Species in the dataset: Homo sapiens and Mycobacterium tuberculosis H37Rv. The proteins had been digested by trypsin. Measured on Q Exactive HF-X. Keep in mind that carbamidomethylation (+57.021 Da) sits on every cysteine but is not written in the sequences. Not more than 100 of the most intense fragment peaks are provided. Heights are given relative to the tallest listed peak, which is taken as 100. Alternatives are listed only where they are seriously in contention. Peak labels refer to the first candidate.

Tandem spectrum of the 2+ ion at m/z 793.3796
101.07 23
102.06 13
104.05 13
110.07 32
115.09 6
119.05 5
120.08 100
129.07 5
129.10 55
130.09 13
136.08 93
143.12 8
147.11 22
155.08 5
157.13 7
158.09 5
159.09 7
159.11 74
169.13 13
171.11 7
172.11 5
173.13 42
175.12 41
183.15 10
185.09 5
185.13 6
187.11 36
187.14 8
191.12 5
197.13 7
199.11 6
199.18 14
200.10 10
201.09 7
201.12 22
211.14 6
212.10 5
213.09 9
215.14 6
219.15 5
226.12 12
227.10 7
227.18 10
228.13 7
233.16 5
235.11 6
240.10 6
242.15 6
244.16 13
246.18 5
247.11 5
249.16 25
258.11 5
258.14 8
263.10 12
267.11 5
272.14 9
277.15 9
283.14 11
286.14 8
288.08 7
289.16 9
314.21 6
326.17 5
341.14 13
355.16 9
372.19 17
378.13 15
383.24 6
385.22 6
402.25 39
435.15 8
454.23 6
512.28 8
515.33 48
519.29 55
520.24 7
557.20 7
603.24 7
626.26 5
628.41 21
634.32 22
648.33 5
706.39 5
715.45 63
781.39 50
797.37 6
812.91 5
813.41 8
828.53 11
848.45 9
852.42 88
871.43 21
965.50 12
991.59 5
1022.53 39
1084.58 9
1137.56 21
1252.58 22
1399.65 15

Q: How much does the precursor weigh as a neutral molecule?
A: The m/z less the proton mass (1.00728), all multiplied by 2, is 1584.745 Da.

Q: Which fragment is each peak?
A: 175.12 (y1), 519.29 (y5), 634.32 (y6), 781.39 (y7), 852.42 (y8), 965.50 (y9), 1022.53 (y10), 1137.56 (y11), 1252.58 (y12), 1399.65 (y13), 187.11 (b2), 158.09 (y1-NH3), 603.24 (b6-H2O), 159.11 (a2), 242.15 (internal GLA), 286.14 (internal DGL), 288.08 (internal DDG), 378.13 (internal FDD), 435.15 (internal FDDG), 120.08 (F immonium)

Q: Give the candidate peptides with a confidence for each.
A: SVFDDGLAFDGSSIR
Certainty: very strong
Other candidates: none

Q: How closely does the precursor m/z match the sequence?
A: theoretical_mz=793.3783; error=+1.7 ppm.

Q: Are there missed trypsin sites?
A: Count: 0.

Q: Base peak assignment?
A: m/z 120.08 is due to F immonium, that is, the immonium ion of phenylalanine.